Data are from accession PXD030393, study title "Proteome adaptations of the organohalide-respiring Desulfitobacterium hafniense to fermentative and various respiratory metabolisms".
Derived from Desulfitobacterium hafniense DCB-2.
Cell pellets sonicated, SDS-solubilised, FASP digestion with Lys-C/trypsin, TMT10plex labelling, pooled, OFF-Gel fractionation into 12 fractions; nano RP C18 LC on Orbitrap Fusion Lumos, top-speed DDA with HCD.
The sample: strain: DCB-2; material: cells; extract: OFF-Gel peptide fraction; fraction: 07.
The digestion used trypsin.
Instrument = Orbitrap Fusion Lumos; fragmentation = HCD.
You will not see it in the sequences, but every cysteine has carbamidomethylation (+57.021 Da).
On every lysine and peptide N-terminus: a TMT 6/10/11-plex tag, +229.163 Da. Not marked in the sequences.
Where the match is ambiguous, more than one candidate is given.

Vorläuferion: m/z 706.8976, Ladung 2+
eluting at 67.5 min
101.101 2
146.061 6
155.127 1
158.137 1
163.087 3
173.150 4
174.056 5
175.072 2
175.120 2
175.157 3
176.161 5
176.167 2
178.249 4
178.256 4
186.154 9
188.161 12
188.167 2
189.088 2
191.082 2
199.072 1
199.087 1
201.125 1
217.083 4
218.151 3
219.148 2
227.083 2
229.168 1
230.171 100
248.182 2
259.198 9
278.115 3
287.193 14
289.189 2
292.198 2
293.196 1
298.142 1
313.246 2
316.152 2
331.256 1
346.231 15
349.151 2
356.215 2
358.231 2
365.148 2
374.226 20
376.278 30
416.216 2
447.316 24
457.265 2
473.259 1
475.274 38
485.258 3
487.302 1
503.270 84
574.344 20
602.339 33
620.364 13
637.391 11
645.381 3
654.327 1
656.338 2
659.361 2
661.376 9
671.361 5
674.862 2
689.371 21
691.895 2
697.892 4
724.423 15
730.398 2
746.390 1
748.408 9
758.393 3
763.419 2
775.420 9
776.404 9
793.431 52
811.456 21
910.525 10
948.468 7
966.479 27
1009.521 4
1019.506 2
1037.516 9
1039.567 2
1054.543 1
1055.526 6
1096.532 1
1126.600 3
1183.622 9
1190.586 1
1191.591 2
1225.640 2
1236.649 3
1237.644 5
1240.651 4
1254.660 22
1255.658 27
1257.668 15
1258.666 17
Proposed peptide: GSEVSSW(+3.99)AK (prob. 90%)
Molecular formula: C56[13C]8H103N13[15N]2O20
Theoretical neutral mass: 1411.7713 Da
Matched intensity: 67%
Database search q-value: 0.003
Protein match: Cysteine-rich domain-containing protein (Dhaf_2911, B8FYL1)
Protein positions: 40-48
Taxon: Desulfitobacterium hafniense
Neutral mass: 1411.781 Da
Order not shown by the fragments: none
Fragment matches: SS internal (175.072) | SE-28 internal (189.088) | SE-18 internal (199.072) | SE internal (217.083) | intact tag (230.171) | a1 (259.198) | SW(+3.99) internal (278.115) | b1 (287.193) | SEV-18 internal (298.142) | SEV internal (316.152) | a2 (346.231) | SW(+3.99)A internal (349.151) | b2-18 (356.215) | SSW(+3.99) internal (365.148) | b2 (374.226) | y1 (376.278) | y2 (447.316) | a3 (475.274) | b3-18 (485.258) | b3 (503.270) | a4 (574.344) | b4 (602.339) | y3-17 (620.364) | y3 (637.391) | a5 (661.376) | b5-18 (671.361) | b5 (689.371) | p-18^2 (697.892) | y4 (724.423) | a6 (748.408) | b6-18 (758.393) | b6 (776.404) | y5 (811.456) | y6 (910.525) | b7-18 (948.468) | b7 (966.479) | a8 (1009.521) | b8-18 (1019.506) | b8 (1037.516) | y7 (1039.567) | y8 (1126.600)